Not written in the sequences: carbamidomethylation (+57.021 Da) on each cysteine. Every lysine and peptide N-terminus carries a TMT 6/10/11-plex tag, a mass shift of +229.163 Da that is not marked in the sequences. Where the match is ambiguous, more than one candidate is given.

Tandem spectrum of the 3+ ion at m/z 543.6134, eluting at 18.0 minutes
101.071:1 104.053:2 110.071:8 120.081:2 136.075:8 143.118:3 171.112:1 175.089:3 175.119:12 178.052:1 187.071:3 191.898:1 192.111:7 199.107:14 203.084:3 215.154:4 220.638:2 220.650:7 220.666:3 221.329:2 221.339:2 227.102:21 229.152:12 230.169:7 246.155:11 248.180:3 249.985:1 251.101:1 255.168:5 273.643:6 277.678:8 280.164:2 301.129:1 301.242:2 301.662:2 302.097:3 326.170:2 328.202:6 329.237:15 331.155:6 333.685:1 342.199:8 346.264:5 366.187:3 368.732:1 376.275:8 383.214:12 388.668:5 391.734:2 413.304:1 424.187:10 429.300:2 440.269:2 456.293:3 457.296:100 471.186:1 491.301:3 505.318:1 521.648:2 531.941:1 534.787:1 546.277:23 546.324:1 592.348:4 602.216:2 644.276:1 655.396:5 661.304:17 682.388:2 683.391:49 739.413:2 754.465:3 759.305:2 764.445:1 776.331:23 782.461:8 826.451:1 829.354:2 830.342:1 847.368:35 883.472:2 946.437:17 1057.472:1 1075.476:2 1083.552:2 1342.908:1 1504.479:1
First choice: VQPEVADDYHAR (prob. 99%)
PTMs: only the fixed ones
Explained intensity: 78%
Bonds covered: 11 of 11
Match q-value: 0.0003
Source protein: Phenylalanine--tRNA ligase beta subunit (pheT, A0ABX6NKZ4)
Position in protein: 678-689
Neutral mass: 1627.818 Da
Order taken from the database: none
What each peak is:
101.07 Q immonium
110.07 H immonium
136.08 Y immonium
143.12 int(VA-CO)
171.11 int(VA)
175.12 y1
187.07 int(AD)
192.11 y3++
199.11 int(PE-CO)
227.10 int(PE)
230.17 tag ion
246.16 y2
273.64 y4++
301.13 int(YH)
301.24 a1
302.10 int(ADD)
326.17 int(PEV)
329.24 b1
331.16 y5++
366.19 y3-NH3
383.21 y3
388.67 y6++
424.19 y7++
429.30 a2
440.27 b2-NH3
457.30 b2
546.28 y4
644.28 y5-NH3
655.40 a4
661.30 y5
683.39 b4
754.47 a5
759.31 y6-NH3
764.45 b5-H2O
776.33 y6
782.46 b5
829.35 y7-H2O
830.34 y7-NH3
847.37 y7
946.44 y8
1057.47 y9-H2O
1075.48 y9
1083.55 b8

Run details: The sample material stems from Oceanidesulfovibrio marinus. Conditions of this sample: run type: fraction series; strain: CS1; material: cells. Protein digestion was performed with trypsin. Fragmentation by HCD; spectra measured on Q Exactive Plus.